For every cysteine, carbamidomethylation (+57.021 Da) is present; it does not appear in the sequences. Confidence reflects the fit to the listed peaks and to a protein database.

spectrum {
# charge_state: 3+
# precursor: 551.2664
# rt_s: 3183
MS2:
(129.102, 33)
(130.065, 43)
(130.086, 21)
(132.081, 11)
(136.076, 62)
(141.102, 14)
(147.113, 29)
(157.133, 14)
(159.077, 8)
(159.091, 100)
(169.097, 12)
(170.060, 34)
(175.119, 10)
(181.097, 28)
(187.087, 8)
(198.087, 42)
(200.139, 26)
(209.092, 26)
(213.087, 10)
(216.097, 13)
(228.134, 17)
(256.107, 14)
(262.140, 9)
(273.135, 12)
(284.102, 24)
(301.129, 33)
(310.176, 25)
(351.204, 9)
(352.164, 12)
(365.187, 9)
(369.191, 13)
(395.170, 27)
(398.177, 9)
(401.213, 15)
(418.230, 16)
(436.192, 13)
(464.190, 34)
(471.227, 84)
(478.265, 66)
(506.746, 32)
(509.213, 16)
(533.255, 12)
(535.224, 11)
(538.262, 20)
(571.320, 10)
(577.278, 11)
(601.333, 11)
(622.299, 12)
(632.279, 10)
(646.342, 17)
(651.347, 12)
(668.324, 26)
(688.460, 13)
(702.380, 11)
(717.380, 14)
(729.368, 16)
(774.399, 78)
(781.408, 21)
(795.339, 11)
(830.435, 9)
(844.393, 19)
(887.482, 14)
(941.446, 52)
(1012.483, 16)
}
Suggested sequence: EPWNIAPDNHPAYK
Match probability: 99%
Alternative assignments: none
Modifications: none; Chemical formula: C76H106N20O22; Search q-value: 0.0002; Protein's organism: Segatella baroniae; Precursor neutral mass: 1650.777 Da
Peaks accounted for: y(1)-18 129.102, y(1)-17 130.086, Imm-Y 136.076, int AP-28 141.102, y(1) 147.113, Imm-W 159.091, int AP 169.097, int NI-28 200.139, b(2)-18 209.092, int PD 213.087, int NI 228.134, int WN-28 273.135, int WN 301.129, y(2) 310.176, y(6)(2+) 365.187, b(3)-18 395.170, int PDNH 464.190, y(8)(2+) 471.227, y(4) 478.265, y(9)(2+) 506.746, b(4)-18 509.213, b(5)-18 622.299, int PDNHPA 632.279, y(6) 729.368, y(7) 844.393, y(8) 941.446, y(9) 1012.483

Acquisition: Species sampled: Segatella baroniae B14. The sample was digested using trypsin. The spectra come from Q Exactive HF, and fragmentation was by HCD.